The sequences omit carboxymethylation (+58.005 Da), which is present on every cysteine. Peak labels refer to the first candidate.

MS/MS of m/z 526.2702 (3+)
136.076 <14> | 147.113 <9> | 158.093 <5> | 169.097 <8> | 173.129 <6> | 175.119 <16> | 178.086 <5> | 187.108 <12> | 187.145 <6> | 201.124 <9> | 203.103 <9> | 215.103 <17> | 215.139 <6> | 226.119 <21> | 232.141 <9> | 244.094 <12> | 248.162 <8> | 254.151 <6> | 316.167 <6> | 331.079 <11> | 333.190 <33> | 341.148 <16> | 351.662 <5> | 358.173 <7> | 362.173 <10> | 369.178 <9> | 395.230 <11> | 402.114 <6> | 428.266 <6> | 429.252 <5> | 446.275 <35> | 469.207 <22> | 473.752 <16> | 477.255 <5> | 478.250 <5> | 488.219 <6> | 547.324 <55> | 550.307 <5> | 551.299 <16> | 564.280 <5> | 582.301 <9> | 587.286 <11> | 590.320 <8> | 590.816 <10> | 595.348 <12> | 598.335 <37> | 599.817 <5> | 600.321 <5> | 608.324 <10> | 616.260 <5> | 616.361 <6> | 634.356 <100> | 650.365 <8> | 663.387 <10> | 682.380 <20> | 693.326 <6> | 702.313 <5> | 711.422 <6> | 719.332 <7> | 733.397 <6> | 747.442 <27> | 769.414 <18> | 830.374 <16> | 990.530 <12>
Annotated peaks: 634.356 (y6); 547.324 (y5); 446.275 (y4); 333.190 (y3); 747.442 (y7); 469.207 (int. PQDQ); 226.119 (int. PQ); 215.103 (b2); 175.119 (y1); 830.374 (b7); 341.148 (int. PQD); 244.094 (int. QD); 187.108 (a2); 990.530 (y9); 587.286 (b5); 608.324 (y11++); 362.173 (b3); 201.124 (int. LS); 232.141 (y2); 173.129 (int. LS-CO); 316.167 (y3-NH3); 187.145 (int. TL-CO); 428.266 (y4-H2O); 488.219 (int. DFPQ); 215.139 (int. TL); 600.321 (y11-NH3++ iso1); 429.252 (y4-NH3); 599.817 (y11-NH3++); 158.093 (y1-NH3); 702.313 (b6)
Best match: VDFPQDQLSTLTGR, probability 0.99
Mods: none | Formula: C68H109N19O24 | Calculated monoisotopic mass: 1575.7893 Da | Explained intensity: 61% | Backbone bonds with an ion: 11 of 13 | Observed mass: 1575.789 Da | Order taken from the database: V1-D2, P4-Q5

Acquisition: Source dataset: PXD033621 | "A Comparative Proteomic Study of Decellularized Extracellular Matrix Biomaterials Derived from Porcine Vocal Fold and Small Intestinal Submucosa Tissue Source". This one is from Sus scrofa. Sample details: material: vocal fold; treatment: decellularized. The protease here was trypsin. The peptides were measured on Orbitrap Fusion.